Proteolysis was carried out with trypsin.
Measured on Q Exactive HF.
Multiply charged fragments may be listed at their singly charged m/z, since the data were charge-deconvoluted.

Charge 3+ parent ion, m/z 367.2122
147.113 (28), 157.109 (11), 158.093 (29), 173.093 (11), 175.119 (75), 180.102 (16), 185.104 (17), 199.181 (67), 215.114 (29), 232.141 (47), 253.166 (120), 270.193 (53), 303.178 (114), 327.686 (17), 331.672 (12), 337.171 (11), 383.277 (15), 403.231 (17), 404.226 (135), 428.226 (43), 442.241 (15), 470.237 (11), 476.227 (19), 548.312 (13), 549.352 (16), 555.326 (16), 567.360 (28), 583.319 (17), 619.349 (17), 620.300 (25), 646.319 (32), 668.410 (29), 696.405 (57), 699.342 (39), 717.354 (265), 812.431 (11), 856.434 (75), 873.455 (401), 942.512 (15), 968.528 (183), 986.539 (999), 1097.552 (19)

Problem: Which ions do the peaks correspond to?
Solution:
175.119,y1
232.141,y2
303.178,y3
404.226,y4
620.300,y6
717.354,y7
873.455,y8
986.539,y9
383.277,b3
567.360,b5
696.405,b6
157.109,y1-18
158.093,y1-17
215.114,y2-17
699.342,y7-18
856.434,y8-17
428.226,y8-18^2+
968.528,y9-18
549.352,b5-18
199.181,a2
668.410,a6
173.093,int TA
270.193,int IR
470.237,int RPSE

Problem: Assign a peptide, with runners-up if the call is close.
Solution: IIRPSETAGR - 0.99

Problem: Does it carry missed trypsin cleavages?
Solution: Zero.

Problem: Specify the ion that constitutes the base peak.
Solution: The identity of the m/z 986.539 peak is y9: the last 9 residues (IRPSETAGR), charge 1+.